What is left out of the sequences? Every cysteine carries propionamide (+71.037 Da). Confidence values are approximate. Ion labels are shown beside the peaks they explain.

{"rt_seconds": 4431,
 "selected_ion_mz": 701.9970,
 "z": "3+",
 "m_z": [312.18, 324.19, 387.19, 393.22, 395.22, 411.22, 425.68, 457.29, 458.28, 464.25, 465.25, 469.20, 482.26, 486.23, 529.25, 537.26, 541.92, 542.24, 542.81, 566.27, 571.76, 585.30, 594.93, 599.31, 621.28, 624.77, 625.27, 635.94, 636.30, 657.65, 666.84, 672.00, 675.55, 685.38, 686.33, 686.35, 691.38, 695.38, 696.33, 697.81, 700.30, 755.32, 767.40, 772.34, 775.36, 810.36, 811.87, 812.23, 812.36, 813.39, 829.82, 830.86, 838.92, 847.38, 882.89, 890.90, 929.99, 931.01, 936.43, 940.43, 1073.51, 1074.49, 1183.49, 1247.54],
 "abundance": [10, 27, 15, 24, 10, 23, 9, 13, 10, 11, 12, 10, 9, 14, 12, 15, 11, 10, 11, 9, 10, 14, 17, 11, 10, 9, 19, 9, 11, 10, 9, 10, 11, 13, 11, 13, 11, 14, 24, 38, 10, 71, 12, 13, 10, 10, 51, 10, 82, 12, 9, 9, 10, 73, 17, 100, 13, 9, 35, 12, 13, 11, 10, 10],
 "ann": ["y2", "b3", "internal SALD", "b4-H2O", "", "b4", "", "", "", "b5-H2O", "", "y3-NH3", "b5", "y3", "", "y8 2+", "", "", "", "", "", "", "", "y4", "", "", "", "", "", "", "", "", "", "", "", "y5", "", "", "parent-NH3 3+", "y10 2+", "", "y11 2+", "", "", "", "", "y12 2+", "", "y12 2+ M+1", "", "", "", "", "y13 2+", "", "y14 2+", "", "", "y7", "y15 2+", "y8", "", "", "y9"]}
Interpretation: (pyro)-QIVSALDFCHSYSICHR
Confidence: almost certain
Modified residues: cyclisation to pyroglutamate on the N-terminus; Molecular formula: C92H138N26O27S2; Calculated monoisotopic mass: 2102.9666 Da; Backbone bonds with an ion: 13 of 16; Protein match: Serine/threonine-protein kinase BRSK1 (BRSK1, Q8TDC3); Protein positions: 139-155; Species: Homo sapiens; Measured neutral mass: 2102.969 Da; Order not shown by the fragments: Q1-I2, S11-Y12, H16-R17

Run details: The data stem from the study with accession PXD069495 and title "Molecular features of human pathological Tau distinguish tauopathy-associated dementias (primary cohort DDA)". The biological source of the sample is Homo sapiens. Sample details: material: cerebral cortex; clinical group: chronic traumatic encephalopathy; extract: sarkosyl-insoluble fraction. Cleaved with trypsin. Data were collected on timsTOF Pro.